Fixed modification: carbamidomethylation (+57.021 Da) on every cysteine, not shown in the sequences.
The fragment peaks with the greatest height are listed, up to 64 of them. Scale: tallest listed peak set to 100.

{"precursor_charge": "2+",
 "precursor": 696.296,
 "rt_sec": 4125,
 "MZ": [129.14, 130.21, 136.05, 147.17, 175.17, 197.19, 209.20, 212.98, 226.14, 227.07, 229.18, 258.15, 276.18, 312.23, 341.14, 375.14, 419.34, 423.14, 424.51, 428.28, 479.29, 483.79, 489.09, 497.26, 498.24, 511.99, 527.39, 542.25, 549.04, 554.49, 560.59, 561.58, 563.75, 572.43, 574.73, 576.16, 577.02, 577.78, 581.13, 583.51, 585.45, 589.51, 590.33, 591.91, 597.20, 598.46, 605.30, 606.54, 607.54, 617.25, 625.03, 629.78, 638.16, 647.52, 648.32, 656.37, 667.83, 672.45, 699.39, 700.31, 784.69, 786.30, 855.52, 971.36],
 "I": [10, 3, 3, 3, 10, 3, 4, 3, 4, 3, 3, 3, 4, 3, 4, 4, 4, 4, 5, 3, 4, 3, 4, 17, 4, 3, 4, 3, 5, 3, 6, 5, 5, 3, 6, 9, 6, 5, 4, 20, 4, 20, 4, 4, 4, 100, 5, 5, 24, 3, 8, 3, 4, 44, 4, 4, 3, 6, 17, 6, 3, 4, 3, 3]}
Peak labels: 175.17 y1 +R, 276.18 y2 +T, 375.14 y3 +V, 699.39 y6 +PIN, 258.15 y2-H2O, 585.45 y5-NH3, 855.52 y8-H3PO4, 226.14 b2-H3PO4, 341.14 b3-H3PO4, 647.52 prec-H3PO4^2, 700.31 y6 isotope
Plausible peptides:
  S[Phospho]RDS[Phospho]SPINVTR (toss-up)
  S[Phospho]RDSS[Phospho]PINVTR (toss-up)
From protein: Probable serine/threonine-protein kinase KKQ8 (KKQ8, P36004)

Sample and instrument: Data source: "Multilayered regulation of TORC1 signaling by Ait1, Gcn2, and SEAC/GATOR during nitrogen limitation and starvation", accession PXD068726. The sample was sourced from Saccharomyces cerevisiae. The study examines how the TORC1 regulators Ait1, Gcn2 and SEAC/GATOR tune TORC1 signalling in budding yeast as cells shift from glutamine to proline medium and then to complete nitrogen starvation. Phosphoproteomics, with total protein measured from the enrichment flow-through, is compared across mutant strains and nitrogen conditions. Digestion: trypsin. Source instrument: Orbitrap Fusion Lumos. The fragment scans are low resolution (about ±0.5 m/z).